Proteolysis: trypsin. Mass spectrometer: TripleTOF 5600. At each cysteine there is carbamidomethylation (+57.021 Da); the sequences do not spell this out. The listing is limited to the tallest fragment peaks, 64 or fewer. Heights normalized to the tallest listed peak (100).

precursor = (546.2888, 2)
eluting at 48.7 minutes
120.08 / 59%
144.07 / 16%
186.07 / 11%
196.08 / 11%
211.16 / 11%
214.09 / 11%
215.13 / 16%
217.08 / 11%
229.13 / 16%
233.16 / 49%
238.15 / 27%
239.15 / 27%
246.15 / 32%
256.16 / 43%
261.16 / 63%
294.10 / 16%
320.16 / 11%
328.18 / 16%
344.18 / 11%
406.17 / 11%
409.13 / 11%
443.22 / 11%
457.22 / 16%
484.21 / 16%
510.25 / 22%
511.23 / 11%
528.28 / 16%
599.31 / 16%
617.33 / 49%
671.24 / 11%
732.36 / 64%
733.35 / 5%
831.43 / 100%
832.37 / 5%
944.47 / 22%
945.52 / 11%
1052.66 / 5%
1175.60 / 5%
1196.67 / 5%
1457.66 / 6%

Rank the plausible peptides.
FLVDELEAR
Reliability: 98%

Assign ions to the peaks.
246.15,y(2)+
617.33,y(5)+
732.36,y(6)+
831.43,y(7)+
261.16,b(2)+
229.13,y(2)-NH3+
599.31,y(5)-H2O+
233.16,a(2)+
120.08,imm(F)

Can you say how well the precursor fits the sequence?
Calculation gives m/z 546.2902, hence an error of -2.6 ppm.

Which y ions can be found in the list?
y2, y5, y6 and y7.